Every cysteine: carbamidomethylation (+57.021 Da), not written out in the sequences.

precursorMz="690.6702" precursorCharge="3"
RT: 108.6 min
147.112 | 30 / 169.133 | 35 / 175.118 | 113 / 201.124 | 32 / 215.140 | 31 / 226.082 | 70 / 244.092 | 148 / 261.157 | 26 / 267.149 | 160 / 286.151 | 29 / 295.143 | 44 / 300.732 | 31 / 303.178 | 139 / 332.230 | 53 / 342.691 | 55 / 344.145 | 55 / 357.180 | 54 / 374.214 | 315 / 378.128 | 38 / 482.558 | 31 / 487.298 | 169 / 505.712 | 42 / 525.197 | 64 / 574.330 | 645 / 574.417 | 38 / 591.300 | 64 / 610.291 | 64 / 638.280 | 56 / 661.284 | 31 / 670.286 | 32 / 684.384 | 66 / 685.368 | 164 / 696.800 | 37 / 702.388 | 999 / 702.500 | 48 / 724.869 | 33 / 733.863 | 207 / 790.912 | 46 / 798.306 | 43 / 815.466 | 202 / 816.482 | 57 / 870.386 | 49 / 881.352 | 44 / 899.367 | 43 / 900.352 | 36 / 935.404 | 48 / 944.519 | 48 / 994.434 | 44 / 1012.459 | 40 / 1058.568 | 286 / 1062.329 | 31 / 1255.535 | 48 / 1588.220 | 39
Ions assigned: 175.12 = y(1) +R, 303.18 = y(2) +Q, 374.21 = y(3) +A, 487.30 = y(4) +L, 574.33 = y(5) +S, 702.39 = y(6) +Q, 815.47 = y(7) +I, 944.52 = y(8) +E, 1058.57 = y(9) +N, 295.14 = b(2) +FF, 525.20 = b(4) +DD, 638.28 = b(5) +L, 798.31 = b(6) +C, 899.37 = b(7) +T, 1012.46 = b(8) +I, 1255.54 = b(10) +NE, 286.15 = y(2)-NH3, 684.38 = y(6)-H2O, 685.37 = y(6)-NH3, 342.69 = y(6)-H2O²⁺, 881.35 = b(7)-H2O, 994.43 = b(8)-H2O, 267.15 = a(2), 201.12 = internal SL, 215.14 = internal TI, 226.08 = internal NE-H2O, 244.09 = internal NE, 344.15 = internal DDL, 378.13 = internal FDD
Match: FFDDLCTINEIQSLAQR (prob. 0.99)
PTMs: only the fixed ones | Theoretical neutral mass: 2068.9888 Da | Error: -0.0 ppm | Matched intensity: 78% | Measured neutral mass: 2068.989 Da

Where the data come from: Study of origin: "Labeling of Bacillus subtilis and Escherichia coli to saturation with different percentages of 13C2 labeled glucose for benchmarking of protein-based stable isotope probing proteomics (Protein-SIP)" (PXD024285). The study covers Escherichia coli and Bacillus subtilis subsp. subtilis 6051-HGW. Recorded for this sample: strain: ATCC 6051; material: cells; medium: Bacillus minimal medium with glucose; treatment: glucose-2-13C labeling; dose: 0% 13C2 glucose (natural abundance). The enzyme used for digestion was trypsin. Measured on Q Exactive Plus (HCD).